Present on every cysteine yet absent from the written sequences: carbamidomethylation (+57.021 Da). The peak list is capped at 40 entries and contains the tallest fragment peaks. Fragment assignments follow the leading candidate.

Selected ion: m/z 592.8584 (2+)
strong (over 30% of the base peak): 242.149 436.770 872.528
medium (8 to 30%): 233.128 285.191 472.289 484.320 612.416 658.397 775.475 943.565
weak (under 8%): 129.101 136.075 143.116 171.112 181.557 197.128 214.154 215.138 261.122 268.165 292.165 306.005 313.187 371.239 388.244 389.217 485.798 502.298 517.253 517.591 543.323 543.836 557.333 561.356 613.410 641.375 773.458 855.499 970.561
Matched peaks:
  215.138 y2
  371.239 y3
  484.320 y4
  612.416 y5
  775.475 y6
  388.244 y6^2
  872.528 y7
  436.770 y7^2
  943.565 y8
  472.289 y8^2
  557.333 y10^2
  242.149 b3
  313.187 b4
  485.798 b9^2
  197.128 y2-18
  855.499 y7-17
  214.154 a3
  285.191 a4
  143.116 internal-GL-28
  171.112 internal-GL
  233.128 internal-PY-28
  261.122 internal-PY
  292.165 internal-YK
  389.217 internal-PYK
  502.298 internal-PYKL
  658.397 internal-PYKLR
  136.075 imm. Y
Proposed sequence: AGLAPYKLRPV
Posterior probability: 99%
Mods: none | Molecular formula: C56H93N15O13 | Calculated mass: 1183.7077 Da | Matched intensity: 87% | Bond coverage: 8 of 10 | Source protein: Lactotransferrin (LTF, P02788) | Protein's organism: Homo sapiens | Precursor neutral mass: 1183.702 Da | Order taken from the database: G2-L3, P10-V11

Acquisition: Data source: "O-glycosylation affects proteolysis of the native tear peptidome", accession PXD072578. Sample organism: Homo sapiens. Sample conditions: material: tear fluid; extract: endogenous peptides (10 kDa filtrate). Enzyme: none (no digestion step). MS/MS on Orbitrap Eclipse, fragmentation by HCD.